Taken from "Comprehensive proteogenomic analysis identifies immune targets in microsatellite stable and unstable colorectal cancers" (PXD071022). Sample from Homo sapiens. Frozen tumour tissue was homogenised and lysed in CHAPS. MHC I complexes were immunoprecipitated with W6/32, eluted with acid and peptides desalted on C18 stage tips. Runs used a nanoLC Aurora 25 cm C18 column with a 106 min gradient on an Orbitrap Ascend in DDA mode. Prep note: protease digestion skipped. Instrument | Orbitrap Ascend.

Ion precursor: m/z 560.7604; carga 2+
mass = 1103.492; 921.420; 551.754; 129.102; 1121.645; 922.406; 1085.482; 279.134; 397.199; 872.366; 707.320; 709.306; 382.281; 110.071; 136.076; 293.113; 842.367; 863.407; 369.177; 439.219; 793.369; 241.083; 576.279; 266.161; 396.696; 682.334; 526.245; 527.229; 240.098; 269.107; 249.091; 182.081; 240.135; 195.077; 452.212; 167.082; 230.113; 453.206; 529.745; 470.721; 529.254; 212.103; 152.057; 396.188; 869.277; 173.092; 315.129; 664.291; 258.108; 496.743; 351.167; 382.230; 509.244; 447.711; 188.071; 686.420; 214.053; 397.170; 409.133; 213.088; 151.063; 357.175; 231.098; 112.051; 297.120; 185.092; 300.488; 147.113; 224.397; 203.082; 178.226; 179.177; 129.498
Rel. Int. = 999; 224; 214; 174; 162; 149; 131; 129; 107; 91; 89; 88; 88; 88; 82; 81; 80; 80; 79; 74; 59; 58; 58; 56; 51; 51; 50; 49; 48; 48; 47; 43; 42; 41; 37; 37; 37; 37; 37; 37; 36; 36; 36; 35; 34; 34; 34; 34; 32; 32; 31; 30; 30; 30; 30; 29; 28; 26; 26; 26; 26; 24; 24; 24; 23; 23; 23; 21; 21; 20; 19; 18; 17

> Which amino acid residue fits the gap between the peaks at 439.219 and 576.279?
The spacing comes out at 137.060. That corresponds to histidine (H), residue mass 137.059.

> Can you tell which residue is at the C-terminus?
Y (tyrosine).

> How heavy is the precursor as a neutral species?
That works out to 1119.506 Da: (m/z − 1.00728) × 2.

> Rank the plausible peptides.
- QEGVMHKEY (0.99)

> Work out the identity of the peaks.
921.420: b8-H2O, 551.754: p-H2O++, 922.406: b8-NH3, 397.199: int. MHK, 707.320: y5, 110.071: H immonium, 136.076: Y immonium, 293.113: y2-H2O, 863.407: y7, 439.219: y3, 793.369: b7-NH3, 241.083: b2-NH3, 576.279: y4, 396.696: b7-H2O++, 526.245: int. MHKE, 527.229: b5-H2O, 240.098: b2-H2O, 182.081: y1, 230.113: a2, 396.188: b4-H2O, 315.129: b3, 664.291: b6-H2O, 258.108: b2, 397.170: b4-NH3, 297.120: b3-H2O